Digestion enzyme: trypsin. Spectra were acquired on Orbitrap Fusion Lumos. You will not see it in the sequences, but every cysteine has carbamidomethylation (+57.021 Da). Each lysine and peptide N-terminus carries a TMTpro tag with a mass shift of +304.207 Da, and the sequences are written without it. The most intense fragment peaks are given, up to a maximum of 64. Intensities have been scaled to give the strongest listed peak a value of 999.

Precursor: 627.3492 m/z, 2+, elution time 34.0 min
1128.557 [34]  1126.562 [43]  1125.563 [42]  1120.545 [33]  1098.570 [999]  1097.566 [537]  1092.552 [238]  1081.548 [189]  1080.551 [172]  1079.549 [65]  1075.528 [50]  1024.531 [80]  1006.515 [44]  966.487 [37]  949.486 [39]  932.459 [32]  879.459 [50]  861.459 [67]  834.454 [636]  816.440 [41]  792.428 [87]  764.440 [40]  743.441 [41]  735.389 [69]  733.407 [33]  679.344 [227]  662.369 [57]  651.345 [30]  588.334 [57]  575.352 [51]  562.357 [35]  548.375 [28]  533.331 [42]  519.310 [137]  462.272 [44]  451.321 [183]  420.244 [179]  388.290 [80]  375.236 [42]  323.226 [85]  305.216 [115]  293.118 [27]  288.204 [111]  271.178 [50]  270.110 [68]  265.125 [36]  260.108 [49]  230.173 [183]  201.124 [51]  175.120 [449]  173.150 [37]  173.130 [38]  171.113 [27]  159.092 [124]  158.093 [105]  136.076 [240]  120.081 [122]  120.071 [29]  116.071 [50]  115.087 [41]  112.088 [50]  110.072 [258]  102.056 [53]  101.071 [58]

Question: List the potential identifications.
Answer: DVCLSSLR
Chance of being right: 0.99

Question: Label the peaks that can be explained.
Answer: [(175.120, "y1"), (288.204, "y2"), (375.236, "y3"), (462.272, "y4"), (575.352, "y5"), (735.389, "y6"), (834.454, "y7"), (420.244, "b1"), (519.310, "b2"), (679.344, "b3"), (792.428, "b4"), (879.459, "b5"), (966.487, "b6"), (158.093, "y1-17"), (271.178, "y2-17"), (816.440, "y7-18"), (861.459, "b5-18"), (651.345, "a3"), (112.088, "R-17 immonium"), (305.216, "whole tag")]

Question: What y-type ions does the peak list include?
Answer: y1, y2, y3, y4, y5, y6 and y7.

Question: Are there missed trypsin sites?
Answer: It has none.

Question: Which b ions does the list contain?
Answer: b1, b2, b3, b4, b5 and b6.